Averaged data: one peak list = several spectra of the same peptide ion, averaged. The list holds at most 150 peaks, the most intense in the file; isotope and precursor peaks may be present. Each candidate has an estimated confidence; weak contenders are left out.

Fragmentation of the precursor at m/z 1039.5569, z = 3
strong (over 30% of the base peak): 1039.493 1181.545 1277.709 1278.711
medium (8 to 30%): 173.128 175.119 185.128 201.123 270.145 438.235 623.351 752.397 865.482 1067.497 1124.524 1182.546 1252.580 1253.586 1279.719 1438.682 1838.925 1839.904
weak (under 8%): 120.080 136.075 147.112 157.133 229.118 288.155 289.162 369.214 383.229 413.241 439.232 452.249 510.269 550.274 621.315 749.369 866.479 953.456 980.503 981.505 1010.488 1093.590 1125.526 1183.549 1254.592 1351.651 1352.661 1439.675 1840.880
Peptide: MARHLQEYQDLLNVKLALDIEIATYR
Chance of being right: 90%
Chemical formula: C139H226N38O41S
Calculated monoisotopic mass: 3115.6488 Da
Share of listed intensity explained: 50%
Protein match: Glial fibrillary acidic protein (GFAP, P14136)
Protein positions: 342-367
Taxon: Homo sapiens
Order not fixed by the main ion series: M1-K15, L16-A17, T24-Y25
Fragment ions: 1277.71 = y11, 1278.71 = y11 isotope, 1279.72 = y11 2nd isotope, 865.48 = y7, 623.35 = y5, 201.12 = int. DL-CO, 185.13 = int. LA, 175.12 = y1, 752.40 = y6, 980.50 = y8, 866.48 = y7 isotope, 510.27 = y4, 1093.59 = y9, 157.13 = int. LA-CO, 136.08 = Y immonium, 413.24 = int. LALD, 981.51 = y8 isotope, 439.23 = y3, 229.12 = int. DL

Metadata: Sample: Homo sapiens. For these spectra the fragmentation method was HCD.